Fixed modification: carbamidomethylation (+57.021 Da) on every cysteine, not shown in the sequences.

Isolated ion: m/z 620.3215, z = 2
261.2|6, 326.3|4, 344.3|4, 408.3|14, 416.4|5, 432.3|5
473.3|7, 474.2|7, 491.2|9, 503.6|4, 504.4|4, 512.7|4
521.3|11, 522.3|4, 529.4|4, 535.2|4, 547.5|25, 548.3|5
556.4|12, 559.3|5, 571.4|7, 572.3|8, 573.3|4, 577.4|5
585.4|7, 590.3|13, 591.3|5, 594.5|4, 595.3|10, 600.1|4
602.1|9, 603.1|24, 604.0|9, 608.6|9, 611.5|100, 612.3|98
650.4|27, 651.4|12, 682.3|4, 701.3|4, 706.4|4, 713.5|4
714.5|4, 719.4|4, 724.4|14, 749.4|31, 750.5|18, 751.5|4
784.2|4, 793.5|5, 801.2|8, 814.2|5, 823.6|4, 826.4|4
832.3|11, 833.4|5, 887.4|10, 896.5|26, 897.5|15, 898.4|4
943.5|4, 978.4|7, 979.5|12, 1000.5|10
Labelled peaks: 611.5 = prec-H2O++ | 749.4 = y7 | 650.4 = y6 | 896.5 = y8 | 547.5 = y10-H2O++ | 750.5 = y7 iso1 | 897.5 = y8 iso1 | 408.3 = y4 | 590.3 = b6 | 556.4 = y10++ | 979.5 = b9 | 651.4 = y6 iso1 | 521.3 = y5 | 832.3 = b8 | 491.2 = b5 | 572.3 = b6-H2O | 474.2 = b5-NH3 | 473.3 = b5-H2O | 261.2 = y3 | 591.3 = b6 iso1 | 833.4 = b8 iso1 | 701.3 = b7-H2O | 344.3 = b4 | 719.4 = b7 | 522.3 = y5 iso1
Peptide call: AGSQFVEIFGGK 99%
Elemental formula: C57H86N14O17
Intensity explained: 54%
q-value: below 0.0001
Measured neutral mass: 1238.628 Da

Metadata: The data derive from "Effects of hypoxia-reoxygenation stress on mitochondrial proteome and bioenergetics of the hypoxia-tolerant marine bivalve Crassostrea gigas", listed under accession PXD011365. The origin of the sample is Magallana gigas. Experimental condition: material: gill mitochondria; extract: phosphoprotein-enriched mitochondrial proteins. Proteolysis was carried out with trypsin. Fragments were measured at unit resolution, so match them within 0.5 m/z.